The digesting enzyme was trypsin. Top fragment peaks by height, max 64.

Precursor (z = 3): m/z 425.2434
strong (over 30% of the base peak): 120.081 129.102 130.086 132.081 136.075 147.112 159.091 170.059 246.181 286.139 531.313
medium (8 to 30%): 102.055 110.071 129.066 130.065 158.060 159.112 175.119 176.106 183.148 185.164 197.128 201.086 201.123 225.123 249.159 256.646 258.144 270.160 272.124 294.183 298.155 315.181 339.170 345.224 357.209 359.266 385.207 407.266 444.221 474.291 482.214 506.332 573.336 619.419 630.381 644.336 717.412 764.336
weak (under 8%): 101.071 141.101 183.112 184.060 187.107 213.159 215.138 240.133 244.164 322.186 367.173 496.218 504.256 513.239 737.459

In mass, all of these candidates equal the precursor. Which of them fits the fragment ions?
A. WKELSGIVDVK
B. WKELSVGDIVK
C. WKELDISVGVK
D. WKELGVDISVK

Answer: B
The matched b and y ions number 7 for A, 10 for B, 5 for C and 6 for D.

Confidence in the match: firm
Peak annotations: y1 = 147.112; y2 = 246.181; y3 = 359.266; y4 = 474.291; y5 = 531.313; y6 = 630.381; y7 = 717.412; b2 = 315.181; b3 = 444.221; b5 = 644.336; y1-H2O = 129.102; y1-NH3 = 130.086; b2-NH3 = 298.155; int(VGD) = 272.124; int(GDI) = 286.139; int(VGDI) = 385.207; immonium E = 102.055; immonium W = 159.091